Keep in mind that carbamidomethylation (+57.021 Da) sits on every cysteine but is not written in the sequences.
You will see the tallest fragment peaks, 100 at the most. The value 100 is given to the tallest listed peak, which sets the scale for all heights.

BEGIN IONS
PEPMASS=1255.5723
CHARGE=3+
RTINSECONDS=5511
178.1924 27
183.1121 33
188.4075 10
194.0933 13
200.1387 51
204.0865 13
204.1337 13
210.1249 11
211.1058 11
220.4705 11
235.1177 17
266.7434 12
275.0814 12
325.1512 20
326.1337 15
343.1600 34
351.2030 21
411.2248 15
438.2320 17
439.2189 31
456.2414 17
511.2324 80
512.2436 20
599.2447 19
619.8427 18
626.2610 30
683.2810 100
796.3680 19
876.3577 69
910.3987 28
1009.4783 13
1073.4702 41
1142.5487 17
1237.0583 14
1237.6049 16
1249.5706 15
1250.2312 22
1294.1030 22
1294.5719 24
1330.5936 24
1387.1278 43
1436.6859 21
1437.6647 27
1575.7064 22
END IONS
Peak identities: 204.13 (y2), 351.20 (y3), 511.23 (y4), 626.26 (y5), 683.28 (y6), 796.37 (y7), 910.40 (y8), 1073.47 (y9), 1330.59 (y12), 1237.06 (y23^2), 1294.10 (y24^2), 1387.13 (y26^2), 1436.69 (y27^2), 343.16 (b3), 456.24 (b4), 210.12 (b2-H2O), 211.11 (b2-NH3), 325.15 (b3-H2O), 326.13 (b3-NH3), 438.23 (b4-H2O), 439.22 (b4-NH3), 599.24 (b5-NH3), 876.36 (b7-NH3), 1575.71 (b15-NH3), 200.14 (a2), 1249.57 (parent-H2O^3), 235.12 (internal HP), 275.08 (internal CN)
First choice: QVDLCNYVSVNGATAHPHIENDGTVYNIGN[Deamidated]CFGK, 0.90
PTMs: deamidation on N30
Chemical formula: C161H242N46O55S2
Precursor mass error: -1.2 ppm
Explained intensity: 74%
Bonds covered: 15 of 33
Protein match: Retinoid isomerohydrolase (RPE65, Q16518)
Order not fixed by the main ion series: Q1-D3, C5-Y7, S9-V10, G12-D22, G23-V25, G33-K34

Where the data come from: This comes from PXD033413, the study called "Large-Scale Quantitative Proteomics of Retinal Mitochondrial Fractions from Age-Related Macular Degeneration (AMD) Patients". The sample is from Homo sapiens. The sample: material: retinal pigment epithelium, organelle-enriched fraction; clinical group: early AMD (Minnesota Grading System stage 2). The sample was digested using trypsin. The instrument in this experiment was Orbitrap Fusion Lumos.